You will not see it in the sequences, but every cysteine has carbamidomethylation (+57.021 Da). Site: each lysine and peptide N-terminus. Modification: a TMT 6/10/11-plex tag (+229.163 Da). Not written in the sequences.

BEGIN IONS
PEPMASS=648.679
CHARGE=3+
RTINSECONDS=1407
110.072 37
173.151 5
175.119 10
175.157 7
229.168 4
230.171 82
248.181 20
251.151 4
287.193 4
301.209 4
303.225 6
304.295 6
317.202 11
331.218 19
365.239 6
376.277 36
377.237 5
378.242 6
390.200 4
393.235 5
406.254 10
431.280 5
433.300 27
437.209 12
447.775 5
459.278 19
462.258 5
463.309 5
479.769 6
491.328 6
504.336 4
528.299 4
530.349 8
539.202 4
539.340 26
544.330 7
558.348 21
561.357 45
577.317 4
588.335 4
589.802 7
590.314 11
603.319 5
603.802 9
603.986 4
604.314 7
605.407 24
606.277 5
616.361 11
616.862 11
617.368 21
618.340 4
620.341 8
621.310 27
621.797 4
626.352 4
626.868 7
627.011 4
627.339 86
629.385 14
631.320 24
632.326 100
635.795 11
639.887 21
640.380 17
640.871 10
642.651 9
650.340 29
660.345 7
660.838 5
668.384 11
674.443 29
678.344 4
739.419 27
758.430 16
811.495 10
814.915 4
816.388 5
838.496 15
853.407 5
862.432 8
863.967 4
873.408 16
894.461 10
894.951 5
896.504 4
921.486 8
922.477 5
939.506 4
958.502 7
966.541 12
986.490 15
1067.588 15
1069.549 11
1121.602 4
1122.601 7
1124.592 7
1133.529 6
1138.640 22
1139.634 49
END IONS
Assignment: SPNCQGLM[Oxidation]HLQGK
Chance of being right: 99%
Competing matches: n/a
Calculated mass: 1943.0123 Da
Cleavages seen: 10 of 12
Residues the ladder does not order: P2-N3, C4-Q5
Interpreted peaks: 110.072 imm. H, 230.171 intact tag, 317.202 b1, 376.277 y1, 406.254 y5++, 433.300 y2, 447.775 y6-CH4SO++, 479.769 y6++, 528.299 b3, 544.330 y3-NH3, 561.357 y3, 620.341 y9-NH3++, 635.795 b9++, 674.443 y4, 811.495 y5, 816.388 b5, 873.408 b6, 958.502 a7, 986.490 b7, 1133.529 b8

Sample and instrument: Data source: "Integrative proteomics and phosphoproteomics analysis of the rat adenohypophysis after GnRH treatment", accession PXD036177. Origin (species): Rattus norvegicus. The sample: material: adenohypophysis; multiplexed conditions: negative control and GnRH (gonadorelin) treated. The proteins had been digested by trypsin. Data were collected with HCD fragmentation on Q Exactive HF.